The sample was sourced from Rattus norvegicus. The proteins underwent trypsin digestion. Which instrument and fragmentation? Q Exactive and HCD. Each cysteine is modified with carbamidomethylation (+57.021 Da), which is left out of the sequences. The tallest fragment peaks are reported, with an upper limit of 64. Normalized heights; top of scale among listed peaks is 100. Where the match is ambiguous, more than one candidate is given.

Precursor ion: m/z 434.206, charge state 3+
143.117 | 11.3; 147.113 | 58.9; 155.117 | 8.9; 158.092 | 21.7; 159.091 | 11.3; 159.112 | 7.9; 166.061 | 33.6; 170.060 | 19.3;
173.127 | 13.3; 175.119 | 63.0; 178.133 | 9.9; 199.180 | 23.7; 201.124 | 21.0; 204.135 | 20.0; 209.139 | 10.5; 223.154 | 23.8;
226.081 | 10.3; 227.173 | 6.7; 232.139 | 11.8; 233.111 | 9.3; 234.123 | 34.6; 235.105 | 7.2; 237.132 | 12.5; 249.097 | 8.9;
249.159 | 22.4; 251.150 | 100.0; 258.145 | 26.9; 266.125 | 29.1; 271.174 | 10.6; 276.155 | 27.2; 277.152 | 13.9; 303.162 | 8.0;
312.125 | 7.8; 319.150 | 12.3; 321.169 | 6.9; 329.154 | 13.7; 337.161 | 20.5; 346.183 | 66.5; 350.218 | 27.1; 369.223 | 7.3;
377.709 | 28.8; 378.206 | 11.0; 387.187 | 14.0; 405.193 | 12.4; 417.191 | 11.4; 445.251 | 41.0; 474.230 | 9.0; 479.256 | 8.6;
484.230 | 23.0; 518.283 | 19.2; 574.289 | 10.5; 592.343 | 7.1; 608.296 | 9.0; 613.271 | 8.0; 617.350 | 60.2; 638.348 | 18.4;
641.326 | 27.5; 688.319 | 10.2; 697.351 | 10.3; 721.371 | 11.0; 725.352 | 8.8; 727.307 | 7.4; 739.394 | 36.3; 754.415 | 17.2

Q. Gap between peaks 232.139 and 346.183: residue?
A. The distance between the peaks is 114.044, which fits the residue mass of asparagine (N), 114.043.

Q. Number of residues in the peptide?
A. 11 residues long.

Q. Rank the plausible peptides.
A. HQAFENEVNGR
P(correct): 0.99
Other contenders: -

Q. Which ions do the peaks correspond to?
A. 346.183 (y3); 175.119 (y1); 445.251 (y4); 266.125 (b2); 484.230 (b4); 158.092 (y1-NH3); 337.161 (b3); 329.154 (y3-NH3); 319.150 (b3-H2O); 232.139 (y2); 574.289 (y5); 249.097 (b2-NH3); 613.271 (b5); 727.307 (b6)

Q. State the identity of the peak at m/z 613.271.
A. The signal at m/z 613.271 is annotated b5: the first 5 residues (HQAFE), charge 1+.

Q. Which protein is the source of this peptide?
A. Spectrin alpha chain, erythrocytic 1 (Spta1, D4A678), residues 1539 to 1549.

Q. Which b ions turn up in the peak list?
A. b2, b3, b4, b5 and b6.

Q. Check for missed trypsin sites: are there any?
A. The peptide contains none.